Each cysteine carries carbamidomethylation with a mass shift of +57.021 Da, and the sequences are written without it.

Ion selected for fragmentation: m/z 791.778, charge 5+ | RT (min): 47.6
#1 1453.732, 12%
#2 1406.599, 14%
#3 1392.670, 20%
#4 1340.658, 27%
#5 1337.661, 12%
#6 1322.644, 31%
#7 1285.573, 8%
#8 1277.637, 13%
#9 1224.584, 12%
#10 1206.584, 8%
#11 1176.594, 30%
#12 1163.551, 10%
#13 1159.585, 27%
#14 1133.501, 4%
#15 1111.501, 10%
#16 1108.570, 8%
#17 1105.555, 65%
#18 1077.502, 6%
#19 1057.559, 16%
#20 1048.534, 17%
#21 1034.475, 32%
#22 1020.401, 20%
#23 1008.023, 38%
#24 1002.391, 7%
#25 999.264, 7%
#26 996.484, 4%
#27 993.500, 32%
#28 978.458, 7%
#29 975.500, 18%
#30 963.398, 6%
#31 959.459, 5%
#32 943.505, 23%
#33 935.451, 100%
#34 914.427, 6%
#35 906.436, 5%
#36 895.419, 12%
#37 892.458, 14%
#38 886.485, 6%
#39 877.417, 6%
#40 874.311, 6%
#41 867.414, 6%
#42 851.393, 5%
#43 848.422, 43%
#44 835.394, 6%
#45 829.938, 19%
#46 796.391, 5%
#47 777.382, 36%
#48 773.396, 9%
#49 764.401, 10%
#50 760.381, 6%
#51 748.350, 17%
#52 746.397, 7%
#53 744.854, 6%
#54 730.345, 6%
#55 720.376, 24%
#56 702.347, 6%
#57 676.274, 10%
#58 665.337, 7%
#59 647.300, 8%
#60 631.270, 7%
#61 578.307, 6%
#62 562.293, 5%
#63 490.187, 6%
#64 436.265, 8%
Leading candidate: YLGPFSVQTPSYLTGEFPGDYGWDTAGLSADPEAFAK [fairly high]
Elemental formula: C184H256N40O58; Calculated mass: 3953.8312 Da; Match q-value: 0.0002; Species: Arabidopsis thaliana; Stretches of unproven order: Y1-F5, P10-Y12, T14-F17, P18-W23, D31-K37
Matched peaks:
y7: 777.38
y8: 848.42
y9: 935.45
y10: 1048.53
y11: 1105.56
y12: 1176.59
y13: 1277.64
y14: 1392.67
y20++: 1034.48
b5: 578.31
b6: 665.34
b7: 764.40
b8: 892.46
b9: 993.50
b12: 1340.66
b13: 1453.73
b7-H2O: 746.40
b9-H2O: 975.50
b11-H2O: 1159.59
b12-H2O: 1322.64
internal PSYLT: 562.29
internal PGDYGW: 676.27

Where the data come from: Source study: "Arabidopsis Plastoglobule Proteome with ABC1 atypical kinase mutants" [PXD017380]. Source species: Arabidopsis thaliana. The protein sample was treated with trypsin for digestion. Instrument = Q Exactive.